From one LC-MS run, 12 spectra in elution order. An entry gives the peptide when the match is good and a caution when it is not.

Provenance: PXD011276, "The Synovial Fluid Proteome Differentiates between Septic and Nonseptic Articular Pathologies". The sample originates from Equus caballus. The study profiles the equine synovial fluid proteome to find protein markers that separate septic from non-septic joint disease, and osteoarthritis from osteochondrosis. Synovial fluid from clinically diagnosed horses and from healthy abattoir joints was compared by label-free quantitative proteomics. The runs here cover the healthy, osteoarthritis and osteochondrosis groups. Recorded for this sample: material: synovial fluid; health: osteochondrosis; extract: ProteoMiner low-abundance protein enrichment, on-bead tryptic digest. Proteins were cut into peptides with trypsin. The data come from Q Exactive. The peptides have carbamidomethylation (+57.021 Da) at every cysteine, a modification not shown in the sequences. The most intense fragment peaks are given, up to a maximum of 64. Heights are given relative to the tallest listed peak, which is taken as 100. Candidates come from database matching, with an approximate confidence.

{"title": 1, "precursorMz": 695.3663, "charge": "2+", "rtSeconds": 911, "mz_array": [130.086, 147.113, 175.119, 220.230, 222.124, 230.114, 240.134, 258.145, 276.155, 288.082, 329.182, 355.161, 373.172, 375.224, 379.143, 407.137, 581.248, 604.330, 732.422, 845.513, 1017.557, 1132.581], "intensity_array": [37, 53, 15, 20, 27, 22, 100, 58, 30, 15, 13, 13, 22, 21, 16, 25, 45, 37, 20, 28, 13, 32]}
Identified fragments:
y(1)	147.11
y(2)	276.16
y(3)	375.22
y(5)	604.33
y(6)	732.42
y(7)	845.51
y(9)	1017.56
y(10)	1132.58
b(2)	258.15
b(3)	373.17
y(1)-17	130.09
b(2)-18	240.13
b(3)-18	355.16
internal-TQ	230.11
internal-DGD	288.08
internal-TQV	329.18
Best match: EKDGDLKTQVEK
Match confidence: 99%

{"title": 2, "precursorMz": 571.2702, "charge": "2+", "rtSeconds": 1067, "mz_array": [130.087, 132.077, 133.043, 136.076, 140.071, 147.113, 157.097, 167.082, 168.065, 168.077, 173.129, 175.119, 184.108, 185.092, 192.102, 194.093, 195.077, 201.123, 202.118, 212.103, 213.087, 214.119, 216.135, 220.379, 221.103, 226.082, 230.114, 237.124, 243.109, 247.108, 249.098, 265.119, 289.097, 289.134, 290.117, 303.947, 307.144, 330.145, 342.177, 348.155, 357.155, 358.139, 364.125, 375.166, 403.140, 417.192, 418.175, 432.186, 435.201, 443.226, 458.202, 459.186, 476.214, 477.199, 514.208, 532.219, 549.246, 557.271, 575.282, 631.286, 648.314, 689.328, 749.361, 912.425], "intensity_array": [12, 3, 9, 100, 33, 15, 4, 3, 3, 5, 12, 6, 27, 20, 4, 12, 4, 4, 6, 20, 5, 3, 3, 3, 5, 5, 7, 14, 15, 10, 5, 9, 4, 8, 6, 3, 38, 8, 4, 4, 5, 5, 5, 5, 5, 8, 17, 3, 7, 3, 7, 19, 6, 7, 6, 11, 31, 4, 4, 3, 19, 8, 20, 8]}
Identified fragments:
y(1)	147.11
y(2)	307.14
y(3)	435.20
y(4)	549.25
y(5)	648.31
y(6)	749.36
y(7)	912.43
b(2)	230.11
y(1)-17	130.09
y(2)-18	289.13
y(2)-17	290.12
y(3)-18	417.19
y(3)-17	418.18
y(4)-17	532.22
y(5)-17	631.29
b(2)-18	212.10
b(2)-17	213.09
b(3)-18	375.17
b(4)-18	476.21
b(4)-17	477.20
b(5)-18	575.28
b(6)-18	689.33
a(2)	202.12
internal-TV-28	173.13
internal-TV	201.12
internal-VN	214.12
internal-TY-28	237.12
internal-NQ	243.11
internal-TY-18	247.11
internal-TY	265.12
internal-QC	289.10
internal-VNQ	342.18
internal-NQC	403.14
internal-TVNQ	443.23
Imm-C(cam)	133.04
Imm-Y	136.08
Best match: QTYTVNQCK
Match confidence: 99%

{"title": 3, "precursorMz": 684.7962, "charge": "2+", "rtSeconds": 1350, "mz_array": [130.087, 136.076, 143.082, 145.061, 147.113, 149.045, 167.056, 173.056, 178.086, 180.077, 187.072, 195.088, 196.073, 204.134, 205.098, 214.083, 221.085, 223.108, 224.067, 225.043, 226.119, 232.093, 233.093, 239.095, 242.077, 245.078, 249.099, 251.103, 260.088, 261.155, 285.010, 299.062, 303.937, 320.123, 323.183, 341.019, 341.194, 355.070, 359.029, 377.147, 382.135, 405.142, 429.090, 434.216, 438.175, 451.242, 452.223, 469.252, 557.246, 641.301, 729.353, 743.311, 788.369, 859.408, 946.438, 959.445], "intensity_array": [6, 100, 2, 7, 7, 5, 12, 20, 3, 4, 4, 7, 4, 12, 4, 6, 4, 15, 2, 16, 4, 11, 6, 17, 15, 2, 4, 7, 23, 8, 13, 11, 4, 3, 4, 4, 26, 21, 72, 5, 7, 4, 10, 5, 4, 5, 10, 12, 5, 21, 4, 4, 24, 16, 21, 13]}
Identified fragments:
y(1)	147.11
y(2)	204.13
y(3)	341.19
y(4)	469.25
y(6)	641.30
y(7)	788.37
y(8)	859.41
y(9)	946.44
b(2)	173.06
b(3)	260.09
y(1)-17	130.09
y(3)-18	323.18
y(4)-18	451.24
y(4)-17	452.22
b(3)-18	242.08
b(4)-18	405.14
a(2)	145.06
a(3)	232.09
internal-HG	195.09
internal-FG	205.10
internal-SY-28	223.11
internal-SY-18	233.09
internal-SY	251.10
internal-FGD	320.12
internal-GDQH	438.18
Imm-Y	136.08
Best match: DGSYSAFGDQHGK
Match confidence: 99%

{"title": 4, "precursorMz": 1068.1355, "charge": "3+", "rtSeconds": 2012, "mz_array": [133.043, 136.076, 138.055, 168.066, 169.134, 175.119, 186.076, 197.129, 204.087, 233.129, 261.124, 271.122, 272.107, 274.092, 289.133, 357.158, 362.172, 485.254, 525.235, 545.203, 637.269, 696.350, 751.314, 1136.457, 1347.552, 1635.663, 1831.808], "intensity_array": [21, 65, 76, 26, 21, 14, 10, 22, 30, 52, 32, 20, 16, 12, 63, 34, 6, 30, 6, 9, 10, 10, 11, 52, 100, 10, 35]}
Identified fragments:
y(1)	175.12
y(6)	637.27
y(7)	751.31
y(10)	1136.46
y(12)	1347.55
y(14)	1635.66
y(16)	1831.81
b(2)	261.12
b(4)	525.24
a(2)	233.13
internal-VP-28	169.13
internal-VP	197.13
internal-CK	289.13
internal-PVC	357.16
internal-PYT	362.17
internal-PVCK	485.25
internal-PVCKPN	696.35
Imm-C(cam)	133.04
Imm-Y	136.08
Best match: YPYTGQDCSTVVPVCKPNPCQNGGTCSR
Match confidence: 90%

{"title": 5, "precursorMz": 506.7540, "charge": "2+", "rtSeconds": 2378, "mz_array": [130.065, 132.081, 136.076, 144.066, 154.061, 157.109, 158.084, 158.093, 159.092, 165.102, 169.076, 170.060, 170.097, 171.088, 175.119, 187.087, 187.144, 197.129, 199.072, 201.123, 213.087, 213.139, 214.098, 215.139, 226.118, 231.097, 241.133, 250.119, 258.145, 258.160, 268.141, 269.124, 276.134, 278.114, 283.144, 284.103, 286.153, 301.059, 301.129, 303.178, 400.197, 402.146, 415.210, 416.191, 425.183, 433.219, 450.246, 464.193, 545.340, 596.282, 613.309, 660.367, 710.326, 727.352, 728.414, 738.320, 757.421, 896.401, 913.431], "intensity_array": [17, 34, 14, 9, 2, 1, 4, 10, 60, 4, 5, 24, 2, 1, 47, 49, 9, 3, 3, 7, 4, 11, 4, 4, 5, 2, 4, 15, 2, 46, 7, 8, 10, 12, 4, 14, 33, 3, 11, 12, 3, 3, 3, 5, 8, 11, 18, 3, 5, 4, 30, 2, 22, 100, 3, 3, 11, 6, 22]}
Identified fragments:
y(1)	175.12
y(2)	303.18
y(3)	450.25
y(4)	613.31
y(5)	727.35
y(6)	913.43
b(2)	286.15
b(3)	400.20
b(5)	710.33
y(1)-18	157.11
y(1)-17	158.09
y(3)-17	433.22
y(4)-17	596.28
y(6)-17	896.40
a(2)	258.16
internal-NY-28	250.12
internal-FQ	276.13
internal-NY	278.11
internal-WN	301.13
internal-NYF	425.18
internal-WNY	464.19
Imm-Y	136.08
Imm-W	159.09
Best match: VWNYFQR
Match confidence: 99%

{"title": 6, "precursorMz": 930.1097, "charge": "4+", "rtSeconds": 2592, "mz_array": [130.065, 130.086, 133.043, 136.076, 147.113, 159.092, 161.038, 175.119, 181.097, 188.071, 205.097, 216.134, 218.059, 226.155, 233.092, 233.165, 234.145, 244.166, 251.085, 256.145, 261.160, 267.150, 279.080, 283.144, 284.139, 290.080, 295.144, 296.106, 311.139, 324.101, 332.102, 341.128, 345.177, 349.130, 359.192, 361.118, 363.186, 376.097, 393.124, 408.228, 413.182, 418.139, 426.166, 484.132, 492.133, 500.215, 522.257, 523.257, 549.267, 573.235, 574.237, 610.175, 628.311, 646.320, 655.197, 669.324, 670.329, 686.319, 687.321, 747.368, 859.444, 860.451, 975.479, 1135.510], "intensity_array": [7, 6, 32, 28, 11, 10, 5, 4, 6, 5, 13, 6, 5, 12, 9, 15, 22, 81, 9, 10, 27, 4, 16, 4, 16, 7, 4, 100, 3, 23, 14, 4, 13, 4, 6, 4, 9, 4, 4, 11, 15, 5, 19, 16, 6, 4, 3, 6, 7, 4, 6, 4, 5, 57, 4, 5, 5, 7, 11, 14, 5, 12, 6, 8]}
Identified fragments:
y(1)	147.11
y(2)	234.15
y(3)	363.19
y(4)	549.27
y(5)	646.32
y(6)	747.37
y(7)	860.45
y(8)	975.48
y(9)	1135.51
b(2)	324.10
b(3)	484.13
b(5)	655.20
y(1)-17	130.09
y(2)-18	216.13
y(3)-18	345.18
y(5)-18	628.31
a(1)	133.04
a(2)	296.11
internal-CG	218.06
internal-PW-28	256.15
internal-PW	284.14
internal-CE	290.08
internal-CGN	332.10
internal-CEA	361.12
internal-PWE	413.18
internal-CEAG	418.14
internal-CGNC	492.13
internal-PWES	500.22
Imm-Y	136.08
Imm-W	159.09
Best match: CYCGNCYCEAGWHGDKCEFQCDITPWESK
Match confidence: 90%

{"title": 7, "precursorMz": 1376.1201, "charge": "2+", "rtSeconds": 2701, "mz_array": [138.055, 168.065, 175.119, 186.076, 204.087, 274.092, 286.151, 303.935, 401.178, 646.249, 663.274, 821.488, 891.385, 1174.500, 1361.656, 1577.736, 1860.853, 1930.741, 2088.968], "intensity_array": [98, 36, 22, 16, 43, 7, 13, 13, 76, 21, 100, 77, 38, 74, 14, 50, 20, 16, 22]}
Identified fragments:
y(1)	175.12
y(7)	821.49
y(12)	1361.66
y(14)	1577.74
y(17)	1860.85
y(19)	2088.97
b(2)	286.15
b(3)	401.18
b(5)	663.27
b(7)	891.39
b(10)	1174.50
b(17)	1930.74
b(5)-17	646.25
Best match: REDFDVEPADSEGHCADSLIFVSR
Match confidence: 90%

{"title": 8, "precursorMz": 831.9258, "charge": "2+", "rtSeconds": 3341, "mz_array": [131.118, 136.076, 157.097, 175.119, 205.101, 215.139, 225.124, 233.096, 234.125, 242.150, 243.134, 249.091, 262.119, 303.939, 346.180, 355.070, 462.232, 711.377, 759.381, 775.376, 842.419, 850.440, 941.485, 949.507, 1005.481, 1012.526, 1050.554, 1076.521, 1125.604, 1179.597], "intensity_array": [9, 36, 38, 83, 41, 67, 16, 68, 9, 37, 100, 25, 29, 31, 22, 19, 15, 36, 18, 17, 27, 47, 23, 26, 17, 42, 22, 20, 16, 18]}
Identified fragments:
y(1)	175.12
y(6)	759.38
y(8)	1005.48
y(9)	1076.52
b(2)	233.10
b(3)	346.18
y(7)-64	842.42
y(8)-64	941.49
y(9)-64	1012.53
y(10)-64	1125.60
a(2)	205.10
Best match: TMLQIAVM[Oxidation]PMLNER
Match confidence: 60%
Other contenders: TMLQIAVMPM[Oxidation]LNER, probability 25%

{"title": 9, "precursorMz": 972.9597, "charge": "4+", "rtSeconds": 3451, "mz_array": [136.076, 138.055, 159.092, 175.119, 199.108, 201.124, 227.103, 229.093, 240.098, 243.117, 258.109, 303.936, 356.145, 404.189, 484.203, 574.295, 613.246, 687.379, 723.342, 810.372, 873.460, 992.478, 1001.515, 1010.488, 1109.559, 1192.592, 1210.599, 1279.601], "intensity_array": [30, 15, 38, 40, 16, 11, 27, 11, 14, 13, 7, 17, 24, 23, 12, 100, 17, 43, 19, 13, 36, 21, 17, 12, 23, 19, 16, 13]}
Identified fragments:
y(1)	175.12
y(3)	404.19
y(5)	574.30
y(6)	687.38
y(7)	873.46
y(8)	1001.52
y(10)	1279.60
b(2)	258.11
b(6)	723.34
b(7)	810.37
b(9)	1010.49
b(10)	1109.56
b(11)	1210.60
b(2)-18	240.10
b(9)-18	992.48
b(11)-18	1192.59
internal-TP	199.11
internal-LS	201.12
internal-PE	227.10
internal-NN	229.09
internal-PEE	356.15
internal-PEEQ	484.20
internal-PEEQE	613.25
Imm-Y	136.08
Imm-W	159.09
Best match: EQQSHLSSIVTPEEQEFVNNNAQDYQWIGLNDR
Match confidence: 90%

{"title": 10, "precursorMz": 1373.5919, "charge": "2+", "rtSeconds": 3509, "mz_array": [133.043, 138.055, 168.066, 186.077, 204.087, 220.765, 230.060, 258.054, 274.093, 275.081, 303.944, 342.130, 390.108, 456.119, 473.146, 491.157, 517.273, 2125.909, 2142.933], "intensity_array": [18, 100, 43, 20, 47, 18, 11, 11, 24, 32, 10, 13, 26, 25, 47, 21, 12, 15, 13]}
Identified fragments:
y(4)	517.27
y(17)	2142.93
b(2)	275.08
b(3)	390.11
b(4)	491.16
y(17)-17	2125.91
b(2)-17	258.05
b(4)-18	473.15
a(1)	133.04
internal-PED	342.13
Best match: CNDTIPEDFQEFQTQNFDRLDN
Match confidence: 60%
Other contenders: something else, probability 40%

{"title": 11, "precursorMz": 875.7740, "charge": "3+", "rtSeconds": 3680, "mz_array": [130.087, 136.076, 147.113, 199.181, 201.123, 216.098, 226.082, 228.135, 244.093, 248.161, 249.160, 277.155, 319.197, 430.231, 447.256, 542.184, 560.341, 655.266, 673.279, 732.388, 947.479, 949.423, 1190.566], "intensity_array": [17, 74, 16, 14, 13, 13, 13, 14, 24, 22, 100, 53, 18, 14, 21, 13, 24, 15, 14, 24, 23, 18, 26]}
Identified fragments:
y(1)	147.11
y(2)	248.16
y(3)	319.20
y(4)	447.26
y(5)	560.34
y(7)	732.39
y(9)	947.48
y(11)	1190.57
b(2)	277.16
b(10)	949.42
y(1)-17	130.09
y(4)-17	430.23
a(2)	249.16
internal-LS	201.12
internal-NT	216.10
internal-NE-18	226.08
internal-IN	228.14
internal-NE	244.09
Imm-Y	136.08
Best match: YILSGDGAGDLFIINENTGDIQATK
Match confidence: 90%

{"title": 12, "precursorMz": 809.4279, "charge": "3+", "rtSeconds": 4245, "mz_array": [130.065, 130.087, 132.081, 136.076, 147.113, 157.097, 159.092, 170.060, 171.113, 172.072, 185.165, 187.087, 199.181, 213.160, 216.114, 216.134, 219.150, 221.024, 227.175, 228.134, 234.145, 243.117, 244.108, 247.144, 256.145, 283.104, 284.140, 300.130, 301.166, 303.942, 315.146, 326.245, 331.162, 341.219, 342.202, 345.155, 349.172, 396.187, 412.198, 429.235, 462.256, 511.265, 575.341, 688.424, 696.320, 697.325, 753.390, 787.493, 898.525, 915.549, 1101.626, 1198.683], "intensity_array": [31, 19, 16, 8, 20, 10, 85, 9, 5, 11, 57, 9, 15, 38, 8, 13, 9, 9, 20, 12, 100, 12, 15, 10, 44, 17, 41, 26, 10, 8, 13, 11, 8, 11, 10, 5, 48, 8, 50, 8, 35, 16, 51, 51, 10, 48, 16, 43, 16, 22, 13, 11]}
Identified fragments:
y(1)	147.11
y(2)	234.15
y(3)	349.17
y(4)	462.26
y(5)	575.34
y(6)	688.42
y(7)	787.49
y(8)	915.55
y(9)	1101.63
y(10)	1198.68
b(2)	213.16
y(1)-17	130.09
y(2)-18	216.13
y(3)-18	331.16
y(8)-17	898.53
a(2)	185.17
internal-NG	172.07
internal-IL-28	199.18
internal-GW-28	216.11
internal-IL	227.18
internal-QV	228.13
internal-GW	244.11
internal-PW-28	256.15
internal-PW	284.14
internal-NGQ	300.13
internal-WQ	315.15
internal-VIL	326.25
internal-QVI	341.22
internal-LLD	342.20
internal-TGW	345.16
internal-PWQ	412.20
internal-LLDS	429.24
internal-PWQV	511.27
Imm-W	159.09
Best match: LVNGQLTGWGDSPWQVILLDSK
Match confidence: 99%